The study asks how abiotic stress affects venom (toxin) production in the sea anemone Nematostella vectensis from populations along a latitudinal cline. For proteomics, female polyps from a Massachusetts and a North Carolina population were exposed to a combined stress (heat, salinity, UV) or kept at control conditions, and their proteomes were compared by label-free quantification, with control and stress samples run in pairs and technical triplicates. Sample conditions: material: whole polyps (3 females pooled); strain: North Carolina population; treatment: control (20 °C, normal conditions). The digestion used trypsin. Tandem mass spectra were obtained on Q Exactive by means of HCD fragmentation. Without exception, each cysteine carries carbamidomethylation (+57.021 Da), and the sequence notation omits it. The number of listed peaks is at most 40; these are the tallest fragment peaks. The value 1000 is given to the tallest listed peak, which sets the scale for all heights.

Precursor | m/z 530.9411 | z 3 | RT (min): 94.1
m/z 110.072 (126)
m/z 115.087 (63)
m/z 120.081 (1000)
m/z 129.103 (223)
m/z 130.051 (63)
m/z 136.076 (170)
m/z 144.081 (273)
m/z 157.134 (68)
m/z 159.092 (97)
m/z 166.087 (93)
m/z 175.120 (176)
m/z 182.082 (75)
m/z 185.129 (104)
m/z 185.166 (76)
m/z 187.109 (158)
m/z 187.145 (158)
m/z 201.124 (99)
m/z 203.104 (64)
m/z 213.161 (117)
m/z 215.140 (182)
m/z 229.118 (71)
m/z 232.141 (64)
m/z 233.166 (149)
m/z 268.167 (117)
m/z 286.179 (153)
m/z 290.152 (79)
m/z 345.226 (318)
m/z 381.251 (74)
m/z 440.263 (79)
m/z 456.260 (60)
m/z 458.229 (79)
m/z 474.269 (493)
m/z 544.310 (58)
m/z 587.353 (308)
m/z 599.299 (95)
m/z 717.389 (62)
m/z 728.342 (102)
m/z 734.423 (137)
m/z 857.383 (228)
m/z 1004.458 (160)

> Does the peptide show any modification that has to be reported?
No, there is none to report.

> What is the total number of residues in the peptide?
Residues: 14.

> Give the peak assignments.
120.081 [immonium F]; 474.269 [y4]; 345.226 [y3]; 587.353 [y5]; 857.383 [b8]; 175.120 [y1]; 1004.458 [b9]; 734.423 [y6]; 728.342 [b7]; 599.299 [b6]; 717.389 [y6-NH3]; 456.260 [y4-H2O]

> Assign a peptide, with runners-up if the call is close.
KPQGGMEEFIEGLR, probability 99%

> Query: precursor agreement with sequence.
Calculated m/z: 530.9363; error: +9.0 ppm.

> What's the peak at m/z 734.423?
m/z: 734.423 | Ion: y6 | Description: the last 6 residues (FIEGLR), charge 1+

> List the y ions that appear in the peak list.
y1, y3, y4, y5 and y6.

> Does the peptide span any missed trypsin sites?
There are none.